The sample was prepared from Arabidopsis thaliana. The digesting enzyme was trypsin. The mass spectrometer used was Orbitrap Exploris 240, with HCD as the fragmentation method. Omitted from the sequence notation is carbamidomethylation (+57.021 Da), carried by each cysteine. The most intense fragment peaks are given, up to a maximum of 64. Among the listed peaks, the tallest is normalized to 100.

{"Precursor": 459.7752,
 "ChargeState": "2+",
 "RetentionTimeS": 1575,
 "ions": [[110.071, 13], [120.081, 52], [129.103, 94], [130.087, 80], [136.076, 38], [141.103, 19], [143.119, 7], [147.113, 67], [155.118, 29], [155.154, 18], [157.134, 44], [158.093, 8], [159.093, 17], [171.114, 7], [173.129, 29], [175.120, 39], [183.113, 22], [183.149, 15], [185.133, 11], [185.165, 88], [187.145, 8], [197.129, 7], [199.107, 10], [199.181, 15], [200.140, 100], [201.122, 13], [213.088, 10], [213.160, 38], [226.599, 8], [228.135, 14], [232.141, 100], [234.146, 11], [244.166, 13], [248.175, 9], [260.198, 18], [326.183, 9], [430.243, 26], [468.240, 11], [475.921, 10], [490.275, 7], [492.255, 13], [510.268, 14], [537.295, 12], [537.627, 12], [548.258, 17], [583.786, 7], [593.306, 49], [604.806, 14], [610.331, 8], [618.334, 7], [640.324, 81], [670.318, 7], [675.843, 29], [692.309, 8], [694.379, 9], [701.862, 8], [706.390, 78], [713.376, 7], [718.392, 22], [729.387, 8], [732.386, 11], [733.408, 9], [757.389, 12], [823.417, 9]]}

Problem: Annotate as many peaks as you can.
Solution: 175.120: y_1; 430.243: y_4; 593.306: y_5; 706.390: y_6; 213.160: b_2; 158.093: y_1-NH3; 326.183: y_3-NH3; 185.165: a_2; 136.076: Y immonium

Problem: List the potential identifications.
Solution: VIIYSPAR 95%

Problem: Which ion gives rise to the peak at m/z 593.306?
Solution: m/z: 593.306 | Ion: y_5 | Description: the last 5 residues (YSPAR), charge 1+